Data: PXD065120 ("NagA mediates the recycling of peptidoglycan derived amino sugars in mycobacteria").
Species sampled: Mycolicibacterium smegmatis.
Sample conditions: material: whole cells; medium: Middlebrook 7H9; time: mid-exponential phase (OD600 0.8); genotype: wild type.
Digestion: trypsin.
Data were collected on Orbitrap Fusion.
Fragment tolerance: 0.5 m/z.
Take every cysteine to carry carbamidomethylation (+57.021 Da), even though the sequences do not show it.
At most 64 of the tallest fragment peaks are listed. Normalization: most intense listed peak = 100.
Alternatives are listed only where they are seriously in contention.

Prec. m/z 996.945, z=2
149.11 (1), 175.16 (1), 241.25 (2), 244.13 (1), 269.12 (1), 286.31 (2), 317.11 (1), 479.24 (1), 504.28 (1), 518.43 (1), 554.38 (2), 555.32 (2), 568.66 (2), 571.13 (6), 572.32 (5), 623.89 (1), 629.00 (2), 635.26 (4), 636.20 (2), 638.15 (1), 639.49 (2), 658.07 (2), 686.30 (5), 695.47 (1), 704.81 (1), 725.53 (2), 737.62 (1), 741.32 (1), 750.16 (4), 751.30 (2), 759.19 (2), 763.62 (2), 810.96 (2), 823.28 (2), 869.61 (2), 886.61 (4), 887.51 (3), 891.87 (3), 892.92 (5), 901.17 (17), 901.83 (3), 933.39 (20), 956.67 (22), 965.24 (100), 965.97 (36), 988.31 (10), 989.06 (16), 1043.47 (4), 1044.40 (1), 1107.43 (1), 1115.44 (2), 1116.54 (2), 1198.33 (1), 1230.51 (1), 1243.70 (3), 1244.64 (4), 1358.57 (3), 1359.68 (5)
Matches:
1. REM[Oxidation]SDDEVEHNRFNAK	90%
PTMs: oxidation on M3
Chemical formula: C80H125N27O31S
Backbone bonds with an ion: 3 of 15
Protein match: Siderophore binding protein (MSMEG_5191, A0R2Q0)
Neutral mass: 1991.875 Da
Residues whose order the peaks leave open: R1-D6, E7-E9, N11-K16
Peak annotations: 886.61 -> y7, 1243.70 -> y10, 750.16 -> b6, 1244.64 -> b10, 869.61 -> y7-NH3, 988.31 -> precursor-H2O++, 751.30 -> b6 M+1, 887.51 -> y7 M+1